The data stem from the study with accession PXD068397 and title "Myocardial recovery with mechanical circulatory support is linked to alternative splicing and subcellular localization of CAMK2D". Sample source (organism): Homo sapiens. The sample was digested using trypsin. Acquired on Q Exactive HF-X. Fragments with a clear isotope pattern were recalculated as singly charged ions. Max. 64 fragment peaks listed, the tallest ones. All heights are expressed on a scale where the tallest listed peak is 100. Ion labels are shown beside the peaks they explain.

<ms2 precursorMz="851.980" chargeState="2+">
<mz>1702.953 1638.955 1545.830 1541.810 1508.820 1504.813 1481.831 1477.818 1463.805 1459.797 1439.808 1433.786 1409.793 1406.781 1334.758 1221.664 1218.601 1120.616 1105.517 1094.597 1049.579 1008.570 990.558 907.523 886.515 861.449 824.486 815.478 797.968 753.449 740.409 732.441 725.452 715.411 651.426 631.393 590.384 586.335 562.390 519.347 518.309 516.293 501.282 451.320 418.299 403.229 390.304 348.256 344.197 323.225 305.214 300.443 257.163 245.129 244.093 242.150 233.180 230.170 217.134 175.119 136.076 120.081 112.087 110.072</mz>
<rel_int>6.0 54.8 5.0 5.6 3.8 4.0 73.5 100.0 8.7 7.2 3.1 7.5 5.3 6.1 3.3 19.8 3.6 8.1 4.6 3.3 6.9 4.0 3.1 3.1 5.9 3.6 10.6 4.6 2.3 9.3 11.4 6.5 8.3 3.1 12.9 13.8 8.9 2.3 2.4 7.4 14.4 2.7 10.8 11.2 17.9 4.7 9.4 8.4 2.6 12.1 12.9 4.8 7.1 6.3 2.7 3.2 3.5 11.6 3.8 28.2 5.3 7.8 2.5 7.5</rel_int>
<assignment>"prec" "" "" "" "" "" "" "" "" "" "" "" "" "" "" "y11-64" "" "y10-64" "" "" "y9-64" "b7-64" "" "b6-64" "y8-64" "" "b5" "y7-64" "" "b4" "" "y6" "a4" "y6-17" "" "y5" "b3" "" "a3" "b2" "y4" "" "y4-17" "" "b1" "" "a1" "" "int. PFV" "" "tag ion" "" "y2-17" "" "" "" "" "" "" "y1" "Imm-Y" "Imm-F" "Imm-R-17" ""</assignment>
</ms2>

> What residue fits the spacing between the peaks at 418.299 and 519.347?
The residue matching the gap of 101.048 is threonine (T), residue mass 101.048.

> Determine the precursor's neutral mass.
Result 1701.945 Da; calc: (m/z − 1.00728) × 2.

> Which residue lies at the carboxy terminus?
R (arginine).

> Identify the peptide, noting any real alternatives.
(+304.21)-LTAYAM(+15.99)TIPFVR 0.99